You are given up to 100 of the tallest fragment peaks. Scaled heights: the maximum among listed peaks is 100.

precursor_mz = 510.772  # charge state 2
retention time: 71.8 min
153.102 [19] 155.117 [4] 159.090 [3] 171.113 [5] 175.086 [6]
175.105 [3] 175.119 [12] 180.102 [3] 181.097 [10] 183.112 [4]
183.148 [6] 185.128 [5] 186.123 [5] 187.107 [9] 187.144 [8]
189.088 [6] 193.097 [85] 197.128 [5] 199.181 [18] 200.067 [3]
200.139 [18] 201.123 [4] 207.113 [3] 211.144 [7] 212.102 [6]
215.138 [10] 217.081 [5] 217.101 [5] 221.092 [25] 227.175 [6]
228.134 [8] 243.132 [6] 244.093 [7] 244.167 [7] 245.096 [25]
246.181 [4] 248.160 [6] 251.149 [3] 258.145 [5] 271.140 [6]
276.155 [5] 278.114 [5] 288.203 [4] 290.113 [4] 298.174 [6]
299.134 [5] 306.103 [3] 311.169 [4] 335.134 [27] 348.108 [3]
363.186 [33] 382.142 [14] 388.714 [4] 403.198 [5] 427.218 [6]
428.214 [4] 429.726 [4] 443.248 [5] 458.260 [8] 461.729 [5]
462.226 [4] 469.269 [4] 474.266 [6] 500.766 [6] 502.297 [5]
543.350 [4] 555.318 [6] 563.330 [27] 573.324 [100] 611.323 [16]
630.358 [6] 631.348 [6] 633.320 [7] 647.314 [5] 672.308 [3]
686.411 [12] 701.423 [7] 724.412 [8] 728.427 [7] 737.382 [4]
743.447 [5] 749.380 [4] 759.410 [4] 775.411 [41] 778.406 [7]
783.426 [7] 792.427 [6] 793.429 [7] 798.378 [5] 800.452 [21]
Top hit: GYNIPISEK (confidence 98%)
Mods: none | Elemental formula: C46H73N11O15 | Bonds covered: 5 of 8 | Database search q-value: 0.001 | Source protein: 4Fe-4S ferredoxin-type domain-containing protein (aq_391, O66712) | Location: 11-19 | Measured neutral mass: 1019.529 Da | Order not shown by the fragments: G1-Y2, P5-I6, E8-K9
Fragment annotation: a2 (193.097), b2 (221.092), y2-18 (258.145), y2 (276.155), int. PIS (298.174), b3 (335.134), y3 (363.186), int. PISE (427.218), y4-18 (458.260), y5-18 (555.318), y5 (573.324), y6 (686.411), y7-17 (783.426), y7 (800.452)

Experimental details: In terms of species, the sample is from Aquifex aeolicus. The sample: strain: VF5; material: cells; medium: SME mineral medium with thiosulfate under H2/CO2; time: late exponential phase; extract: total protein extract (5% SDS), S-Trap digestion. The peptides result from digestion with trypsin. Mass spectrometer Q Exactive, fragmentation HCD.